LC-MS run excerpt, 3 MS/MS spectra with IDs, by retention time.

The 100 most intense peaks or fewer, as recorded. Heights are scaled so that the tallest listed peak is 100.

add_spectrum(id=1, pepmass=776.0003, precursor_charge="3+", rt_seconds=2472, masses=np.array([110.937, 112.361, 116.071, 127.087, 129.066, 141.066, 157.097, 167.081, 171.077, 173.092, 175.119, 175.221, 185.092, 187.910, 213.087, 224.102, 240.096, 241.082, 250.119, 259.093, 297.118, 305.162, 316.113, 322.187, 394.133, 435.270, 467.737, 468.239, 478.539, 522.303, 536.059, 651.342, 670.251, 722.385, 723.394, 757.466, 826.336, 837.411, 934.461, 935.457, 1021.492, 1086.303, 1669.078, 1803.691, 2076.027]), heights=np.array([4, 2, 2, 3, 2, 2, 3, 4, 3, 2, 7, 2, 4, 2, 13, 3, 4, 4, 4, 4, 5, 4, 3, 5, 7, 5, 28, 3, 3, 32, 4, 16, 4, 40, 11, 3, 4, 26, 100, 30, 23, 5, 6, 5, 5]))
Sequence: EGSSSQEEEGPSTSPDAESLFR (confidence 90%)
Fragment matches:
mz,ion
157.097,internal PS-CO
167.081,internal PS-H2O
175.119,y1
185.092,internal PS
213.087,internal PD
241.082,internal EE-H2O
259.093,internal EE
305.162,y2-NH3
316.113,internal EEG
322.187,y2
435.270,y3
467.737,y8++
468.239,y8++ 13C
522.303,y4
651.342,y5
722.385,y6
723.394,y6 13C
837.411,y7
934.461,y8
935.457,y8 13C
1021.492,y9

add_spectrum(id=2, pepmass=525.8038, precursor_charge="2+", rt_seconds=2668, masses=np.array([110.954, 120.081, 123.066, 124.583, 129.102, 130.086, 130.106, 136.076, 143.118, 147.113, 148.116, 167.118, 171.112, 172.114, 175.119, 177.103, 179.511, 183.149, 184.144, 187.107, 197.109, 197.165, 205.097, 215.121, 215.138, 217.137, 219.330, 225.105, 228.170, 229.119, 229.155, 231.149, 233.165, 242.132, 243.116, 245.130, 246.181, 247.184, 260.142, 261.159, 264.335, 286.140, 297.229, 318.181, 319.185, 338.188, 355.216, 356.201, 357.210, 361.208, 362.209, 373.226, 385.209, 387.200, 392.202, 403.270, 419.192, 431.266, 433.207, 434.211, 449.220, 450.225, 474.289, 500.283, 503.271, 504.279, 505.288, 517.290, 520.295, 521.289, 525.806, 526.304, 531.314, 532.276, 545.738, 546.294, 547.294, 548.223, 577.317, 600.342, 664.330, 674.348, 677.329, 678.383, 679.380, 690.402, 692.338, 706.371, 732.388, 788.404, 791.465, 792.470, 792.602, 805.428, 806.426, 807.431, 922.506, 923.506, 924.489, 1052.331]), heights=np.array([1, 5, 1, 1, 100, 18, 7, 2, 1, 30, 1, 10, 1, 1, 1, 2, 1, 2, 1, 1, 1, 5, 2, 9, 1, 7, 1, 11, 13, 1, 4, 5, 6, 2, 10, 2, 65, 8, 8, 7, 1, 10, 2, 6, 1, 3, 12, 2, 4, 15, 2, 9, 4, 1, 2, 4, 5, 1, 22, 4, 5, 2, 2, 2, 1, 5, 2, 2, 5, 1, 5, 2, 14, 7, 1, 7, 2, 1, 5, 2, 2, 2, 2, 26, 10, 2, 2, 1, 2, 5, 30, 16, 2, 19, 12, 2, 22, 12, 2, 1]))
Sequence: KMIFGIDVK (confidence 99%)
Fragment matches:
mz,ion
120.081,imm F
129.102,y1-H2O
130.086,y1-NH3
130.106,y1-H2O 13C
143.118,internal GI-CO
147.113,y1
148.116,y1 13C
171.112,internal GI
177.103,internal FG-CO
205.097,internal FG
217.137,internal MI-CO
228.170,y2-H2O
229.119,internal ID
229.155,y2-NH3
233.165,internal IF-CO
242.132,b2-H2O
243.116,b2-NH3
245.130,internal MI
246.181,y2
247.184,y2 13C
260.142,b2
261.159,internal IF
286.140,internal GID
318.181,internal IFG
319.185,internal IFG 13C
355.216,b3-H2O
356.201,b3-NH3
361.208,y3
362.209,y3 13C
373.226,b3
385.209,internal GIDV
392.202,internal MIF
431.266,internal IFGI
433.207,internal FGID
434.211,internal FGID 13C
449.220,internal MIFG
450.225,internal MIFG 13C
474.289,y4
503.271,b4-NH3
517.290,parent-NH3++
520.295,b4
525.806,parent++
526.304,parent++ 13C
531.314,y5
577.317,b5
678.383,y6
679.380,y6 13C
690.402,b6
788.404,b7-NH3
791.465,y7
792.470,y7 13C
805.428,b7
806.426,b7 13C
807.431,b7 13C2
922.506,y8
923.506,y8 13C

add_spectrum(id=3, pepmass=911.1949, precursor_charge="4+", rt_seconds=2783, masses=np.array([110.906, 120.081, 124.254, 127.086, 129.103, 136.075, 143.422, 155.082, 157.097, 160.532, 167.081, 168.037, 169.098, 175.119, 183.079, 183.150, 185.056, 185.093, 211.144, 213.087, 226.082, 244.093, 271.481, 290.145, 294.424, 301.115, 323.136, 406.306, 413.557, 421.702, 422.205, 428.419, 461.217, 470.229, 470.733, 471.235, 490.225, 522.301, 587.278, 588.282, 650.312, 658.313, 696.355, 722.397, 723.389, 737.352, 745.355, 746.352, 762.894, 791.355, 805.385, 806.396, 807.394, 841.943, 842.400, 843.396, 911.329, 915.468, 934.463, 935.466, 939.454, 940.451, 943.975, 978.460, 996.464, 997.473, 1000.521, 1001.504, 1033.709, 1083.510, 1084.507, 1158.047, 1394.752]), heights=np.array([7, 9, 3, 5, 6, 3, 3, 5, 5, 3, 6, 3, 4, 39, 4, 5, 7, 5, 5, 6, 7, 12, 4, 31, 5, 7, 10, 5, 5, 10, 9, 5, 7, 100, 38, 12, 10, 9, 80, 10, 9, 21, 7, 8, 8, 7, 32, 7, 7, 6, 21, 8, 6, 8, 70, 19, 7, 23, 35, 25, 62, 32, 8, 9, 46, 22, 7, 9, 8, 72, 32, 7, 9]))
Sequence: PLKNQDEINKNVMSAFGLTDDQVSGPPSAPAEDR as its M+1 isotope (confidence 90%)
Fragment matches:
mz,ion
120.081,imm F
127.086,internal GP-CO
155.082,internal GP
157.097,internal PS-CO
167.081,internal PS-H2O
169.098,internal AP
175.119,y1
183.150,a2
185.093,internal PS
211.144,b2
244.093,internal QD
290.145,y2
421.702,y8++
422.205,y8++ 13C
461.217,y9-H2O++
470.229,y9++
470.733,y9++ 13C
471.235,y9++ 13C2
490.225,y4
587.278,y5
588.282,y5 13C
658.313,y6
696.355,b6
745.355,y7
746.352,y7 13C
762.894,b13++
841.943,b15++
842.400,y8
915.468,b16++
939.454,y9
940.451,y9 13C
943.975,b17++
978.460,y10-H2O
996.464,y10
997.473,y10 13C
1000.521,b18++
1083.510,y11
1084.507,y11 13C

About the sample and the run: Sampled organism(s): Homo sapiens. MS/MS fragmentation: HCD.